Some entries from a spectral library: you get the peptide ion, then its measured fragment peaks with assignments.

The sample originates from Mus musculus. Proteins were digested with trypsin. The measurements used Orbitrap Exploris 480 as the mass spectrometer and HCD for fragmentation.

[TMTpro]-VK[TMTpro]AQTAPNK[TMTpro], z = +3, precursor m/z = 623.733
(136.08, 2433)
(143.12, 1624)
(175.12, 6533)
(185.09, 1563)
(198.08, 9043)
(215.10, 3154)
(226.56, 2027)
(230.17, 5666)
(233.18, 1774)
(236.72, 1464)
(248.19, 1589)
(251.21, 1556)
(305.22, 5266) <tag ion>
(312.18, 2335)
(326.14, 1742)
(338.18, 2111)
(342.42, 1540)
(388.29, 3005)
(391.59, 1442)
(392.25, 1456)
(404.28, 1797) <b1>
(409.17, 6238)
(439.54, 1582)
(451.32, 8407) <y1>
(461.31, 1616)
(494.77, 1657)
(518.35, 2055) <b4(2+)>
(528.87, 1758)
(548.38, 9237)
(565.37, 2117) <y2>
(568.87, 5176) <b5(2+)>
(574.84, 3461)
(590.89, 1659)
(604.39, 2775) <b6(2+)>
(606.33, 1678)
(636.87, 1432)
(662.42, 10000) <y3>
(694.67, 1413)
(732.46, 7543)
(733.46, 8347) <y4>
(741.68, 1456)
(746.06, 1892)
(854.54, 2296)
(855.03, 3343)
(857.54, 2500)
(858.04, 3525)
(987.53, 1750)
(988.53, 2347)
(1033.60, 2938) <y7>
(1035.69, 1878) <b4>
(1052.65, 2345)
(1061.73, 1463)
(1081.73, 1448)
(1126.26, 1442)
(1207.77, 1772) <b6>
(1297.53, 1501)
(1332.88, 1567)
(1541.42, 1610)
(1554.94, 2317)
(1556.95, 3160)
(1560.95, 2386)
(1611.65, 1541)
(1691.70, 1522)
(1702.39, 1660)
ID confidence: 0.99

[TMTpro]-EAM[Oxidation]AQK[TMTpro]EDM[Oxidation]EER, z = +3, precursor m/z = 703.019
(158.09, 402) <y1-17>
(175.12, 2493) <y1>
(230.17, 592)
(232.18, 458)
(233.18, 889)
(304.16, 2699) <y2>
(305.22, 391) <tag ion>
(321.21, 973)
(348.26, 562)
(358.17, 440)
(406.26, 677) <a1>
(433.21, 498) <y3>
(434.26, 1419) <b1>
(505.30, 913) <b2>
(516.24, 3077) <y4-64>
(580.24, 1479) <y4>
(588.34, 479) <b3-64>
(610.37, 441)
(631.27, 712) <y5-64>
(631.67, 1371)
(642.37, 424) <b6(2+)>
(653.01, 1513)
(659.37, 411) <b4-64>
(660.02, 586)
(660.35, 10000)
(674.89, 389)
(676.68, 438)
(677.01, 609)
(681.69, 6191) <prec-64(3+)>
(695.27, 396) <y5>
(696.36, 573)
(718.41, 373)
(723.37, 402) <b4>
(732.41, 1435)
(760.32, 411) <y6-64>
(764.41, 409) <b8(2+)>
(773.40, 636)
(805.40, 368)
(866.44, 401)
(866.94, 715)
(873.94, 381)
(874.44, 495)
(900.45, 459)
(900.95, 776)
(907.45, 428)
(908.96, 1584)
(909.46, 5312)
(909.96, 7612)
(923.96, 385)
(932.95, 697)
(940.96, 932)
(941.46, 3119)
(973.46, 597)
(1302.68, 375)
(1303.67, 400)
(1640.75, 374)
(1654.77, 519)
(1656.77, 1386) <y11-17>
(1658.77, 2010)
(1662.79, 852)
(1687.76, 435)
(1720.77, 507)
(1722.77, 904)
(1726.79, 471)
ID confidence: 0.99

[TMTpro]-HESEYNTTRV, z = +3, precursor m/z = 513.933
(136.08, 5508) <immonium Y>
(171.08, 550)
(175.12, 1395)
(189.09, 671) <int ES-28>
(199.07, 1464) <int ES-18>
(207.64, 8018)
(216.10, 511) <int NT>
(217.08, 614) <int ES>
(221.64, 6118) <b1(2+)>
(226.12, 498)
(241.13, 652)
(247.11, 461)
(257.16, 1034) <y2-17>
(267.11, 459)
(272.17, 956)
(274.19, 471) <y2>
(276.17, 422)
(278.12, 497) <int YN>
(286.16, 4033) <b2(2+)>
(305.22, 2281) <tag ion>
(306.68, 1235)
(310.11, 370)
(315.68, 459)
(320.67, 4243) <b3-18(2+)>
(329.68, 3938) <b3(2+)>
(371.20, 1089)
(374.94, 409)
(375.24, 1148) <y3>
(377.22, 680)
(380.20, 868)
(385.20, 1884) <b4-18(2+)>
(394.20, 1284) <b4(2+)>
(414.28, 3184) <a1>
(442.28, 10000) <b1>
(446.28, 785)
(474.23, 569)
(475.73, 374) <b5(2+)>
(476.29, 2964) <y4>
(491.26, 2150)
(543.32, 429) <a2>
(559.36, 424)
(571.32, 1677) <b2>
(573.30, 1057) <y5-17>
(590.33, 5142) <y5>
(601.30, 817)
(640.34, 568) <b3-18>
(654.32, 1493)
(658.35, 1076) <b3>
(687.42, 1236)
(736.37, 536) <y6-17>
(753.39, 5342) <y6>
(759.40, 814) <a4>
(765.36, 428)
(783.37, 740)
(787.40, 1276) <b4>
(852.39, 387)
(864.43, 597) <y7-18>
(870.40, 1329)
(882.44, 2018) <y7>
(951.46, 433) <y8-18>
(969.47, 2625) <y8>
(999.45, 488)
(1080.50, 638) <y9-18>
(1098.51, 1049) <y9>
ID confidence: 0.99

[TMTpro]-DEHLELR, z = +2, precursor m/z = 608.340
(120.08, 1462)
(136.08, 1237)
(158.09, 1783) <y1-17>
(173.09, 988)
(175.12, 9780) <y1>
(175.16, 1055)
(179.17, 996)
(197.13, 1614)
(215.14, 1384)
(230.17, 1343)
(233.18, 1163)
(242.15, 1451)
(248.20, 2027)
(249.10, 968)
(256.15, 849)
(288.20, 7632) <y2>
(305.22, 2249) <tag ion>
(321.21, 885)
(322.24, 870)
(343.68, 3520)
(380.20, 891) <int EHL>
(386.22, 1132)
(400.22, 1312) <b4(2+)>
(414.27, 2329)
(417.25, 926) <y3>
(420.24, 3332) <b1>
(451.32, 2427)
(452.25, 947)
(452.88, 8303)
(461.31, 1225)
(464.74, 2677) <b5(2+)>
(479.30, 1043)
(488.31, 3426)
(495.31, 962)
(509.24, 1000) <int EHLE>
(511.30, 1555)
(520.31, 1843)
(527.80, 879)
(530.86, 1117)
(549.29, 2378) <b2>
(550.29, 2378)
(559.30, 3153)
(576.32, 2413)
(580.40, 2237)
(667.39, 3757) <y5>
(686.35, 3402) <b3>
(796.44, 7374) <y6>
(799.43, 1599) <b4>
(821.43, 816)
(875.44, 917)
(887.44, 862)
(928.47, 1339) <b5>
(932.53, 1106)
(1037.52, 1184)
(1038.51, 1568)
(1043.53, 2497)
(1054.54, 3622)
(1055.53, 4616)
(1056.54, 5564)
(1058.54, 4651)
(1059.55, 5628)
(1060.55, 9436)
(1061.55, 10000)
(1090.55, 857)
ID confidence: 0.99

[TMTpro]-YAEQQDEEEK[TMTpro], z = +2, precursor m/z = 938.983
(147.70, 1339)
(179.17, 1372)
(195.04, 1374)
(197.41, 1212)
(211.17, 1256)
(230.17, 4618)
(232.18, 2641)
(241.46, 1282)
(305.22, 7962) <tag ion>
(388.29, 1820)
(398.43, 1451)
(417.17, 1418)
(418.06, 1302)
(440.29, 4822) <a1>
(451.32, 4511) <y1>
(468.28, 10000) <b1>
(471.13, 1340)
(495.32, 1930)
(512.98, 1353)
(539.32, 4302) <b2>
(540.30, 1425)
(554.43, 1417)
(580.37, 3071) <y2>
(640.37, 3410) <a3>
(658.37, 1640)
(668.36, 5170) <b3>
(677.01, 1644)
(677.04, 1454)
(691.40, 1984) <y3-18>
(708.04, 1644)
(709.41, 3196) <y3>
(796.42, 5078) <b4>
(820.44, 2004) <y4-18>
(831.15, 1280)
(831.74, 1350)
(838.45, 4122) <y4>
(924.48, 3519) <b5>
(930.47, 2252) <prec-17(2+)>
(953.48, 2134) <y5>
(1039.51, 5331) <b6>
(1209.60, 1767) <y7>
(1297.60, 3821) <b8>
(1338.64, 2339) <y8>
(1409.68, 1972) <y9>
(1426.64, 2848) <b9>
(1444.67, 1674)
(1572.74, 2206)
(1697.81, 1911)
(1715.82, 7544)
(1720.83, 4353)
ID confidence: 0.99

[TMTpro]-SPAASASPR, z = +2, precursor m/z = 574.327
(136.06, 793)
(140.08, 798)
(156.08, 449)
(158.09, 683) <y1-17>
(175.12, 1143) <y1>
(212.14, 645)
(223.16, 455)
(225.10, 833)
(230.17, 737)
(233.18, 637)
(240.14, 449) <int PAA>
(248.20, 388)
(255.15, 2874) <y2-17>
(256.13, 384) <int ASP>
(272.17, 2200) <y2>
(305.22, 1238) <tag ion>
(327.17, 472) <int PAAS>
(342.18, 445) <y3-17>
(350.70, 746)
(364.25, 378) <a1>
(379.25, 446)
(392.25, 1368) <b1>
(425.18, 369)
(433.28, 491)
(451.32, 711)
(467.23, 359)
(530.88, 1044)
(546.40, 675)
(551.33, 565)
(560.34, 488) <b3>
(565.32, 498) <prec-18(2+)>
(565.82, 659) <prec-18(2+) iso1>
(588.38, 360)
(631.38, 543) <b4>
(652.36, 1444)
(665.34, 367)
(700.40, 520) <b5-18>
(718.41, 509) <b5>
(728.41, 404)
(739.38, 634) <y8-17>
(756.40, 1763) <y8>
(789.45, 661) <b6>
(805.44, 450)
(843.44, 497)
(876.48, 1195) <b7>
(915.47, 588)
(918.48, 645)
(924.47, 440)
(940.51, 1828)
(941.50, 2917)
(963.51, 479)
(969.49, 1051)
(970.49, 1132)
(972.49, 735)
(975.51, 418)
(977.30, 419)
(985.51, 2358)
(986.51, 7466)
(987.51, 10000)
(991.52, 3062)
(992.53, 5151)
(1015.51, 547)
(1017.51, 372)
(1100.70, 368)
ID confidence: 0.99